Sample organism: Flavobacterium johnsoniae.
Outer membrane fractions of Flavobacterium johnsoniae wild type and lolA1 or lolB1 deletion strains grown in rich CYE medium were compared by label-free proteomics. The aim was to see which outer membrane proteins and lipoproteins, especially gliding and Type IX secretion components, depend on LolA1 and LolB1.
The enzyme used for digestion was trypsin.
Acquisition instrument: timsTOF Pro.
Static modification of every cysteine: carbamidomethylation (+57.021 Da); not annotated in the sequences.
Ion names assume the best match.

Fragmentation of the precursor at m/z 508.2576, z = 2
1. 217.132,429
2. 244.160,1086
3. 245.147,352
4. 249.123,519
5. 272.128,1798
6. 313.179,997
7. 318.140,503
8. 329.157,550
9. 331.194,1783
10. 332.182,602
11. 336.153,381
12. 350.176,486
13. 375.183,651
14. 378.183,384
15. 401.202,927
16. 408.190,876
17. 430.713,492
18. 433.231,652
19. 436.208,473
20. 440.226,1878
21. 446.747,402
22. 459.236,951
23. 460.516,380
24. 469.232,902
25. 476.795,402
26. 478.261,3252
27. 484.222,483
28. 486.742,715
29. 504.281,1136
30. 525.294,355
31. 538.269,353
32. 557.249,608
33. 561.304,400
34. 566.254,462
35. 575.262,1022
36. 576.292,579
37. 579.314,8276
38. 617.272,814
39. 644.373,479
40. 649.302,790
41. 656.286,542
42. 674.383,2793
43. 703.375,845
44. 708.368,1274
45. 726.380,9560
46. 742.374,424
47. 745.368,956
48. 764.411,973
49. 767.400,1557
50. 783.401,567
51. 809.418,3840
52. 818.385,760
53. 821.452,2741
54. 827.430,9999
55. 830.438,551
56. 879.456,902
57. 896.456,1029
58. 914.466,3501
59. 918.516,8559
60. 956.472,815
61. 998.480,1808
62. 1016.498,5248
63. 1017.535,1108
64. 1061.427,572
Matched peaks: {"331.19": "y3", "478.26": "y4", "579.31": "y5", "726.38": "y6", "827.43": "y7", "914.47": "y8", "561.30": "y5-H2O", "708.37": "y6-H2O", "809.42": "y7-H2O", "896.46": "y8-H2O", "272.13": "b3-H2O", "249.12": "internal TF", "336.15": "internal STF"}
Peptide candidates:
1) TSTFTFSPK: 99%
Chemical formula: C47H70N10O15
Monoisotopic mass: 1014.5022 Da
Explained intensity: 46%
Source protein: Outer membrane protein beta-barrel domain-containing protein (SAMN05444388_101417, O30488)
Residues: 45-53
Taxon: Flavobacterium johnsoniae
Neutral mass: 1014.501 Da
Residues the ladder does not order: S7-K9